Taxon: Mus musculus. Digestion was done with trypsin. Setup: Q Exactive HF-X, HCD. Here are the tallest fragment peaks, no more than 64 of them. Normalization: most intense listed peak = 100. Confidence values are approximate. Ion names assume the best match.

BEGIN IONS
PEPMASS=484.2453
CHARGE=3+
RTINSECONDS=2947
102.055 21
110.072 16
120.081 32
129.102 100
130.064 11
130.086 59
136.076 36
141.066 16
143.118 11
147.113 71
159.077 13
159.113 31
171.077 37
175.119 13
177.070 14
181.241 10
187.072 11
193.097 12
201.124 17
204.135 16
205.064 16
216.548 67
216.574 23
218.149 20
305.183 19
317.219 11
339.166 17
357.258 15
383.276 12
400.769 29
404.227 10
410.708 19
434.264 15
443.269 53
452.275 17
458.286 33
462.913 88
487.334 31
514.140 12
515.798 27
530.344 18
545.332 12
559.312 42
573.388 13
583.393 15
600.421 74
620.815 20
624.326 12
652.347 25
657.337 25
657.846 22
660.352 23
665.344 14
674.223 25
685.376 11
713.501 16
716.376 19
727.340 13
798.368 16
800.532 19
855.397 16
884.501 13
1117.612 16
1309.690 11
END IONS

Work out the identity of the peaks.
- immonium E, 102.055
- y1-H2O, 129.102
- y1-NH3, 130.086
- b2-CH4SO, 141.066
- y1, 147.113
- a2, 177.070
- y2-NH3, 201.124
- b2, 205.064
- y2, 218.149
- y6++, 357.258
- internal ILR, 383.276
- y7++, 400.769
- y8++, 458.286
- precursor-CH4SO+++, 462.913
- y4, 487.334
- y9++, 515.798
- y10++, 559.312
- y5-NH3, 583.393
- y5, 600.421
- y12++, 652.347
- b7-CH4SO, 674.223
- y6, 713.501
- y7, 800.532
- y10, 1117.612

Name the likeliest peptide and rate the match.
M(+15.99)GESDDSILRLAK
Match probability: 99%

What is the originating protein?
Small ribosomal subunit protein eS21 (Rps21, Q9CQR2), residues 62 to 74; it is shared, with other genes numbering 1.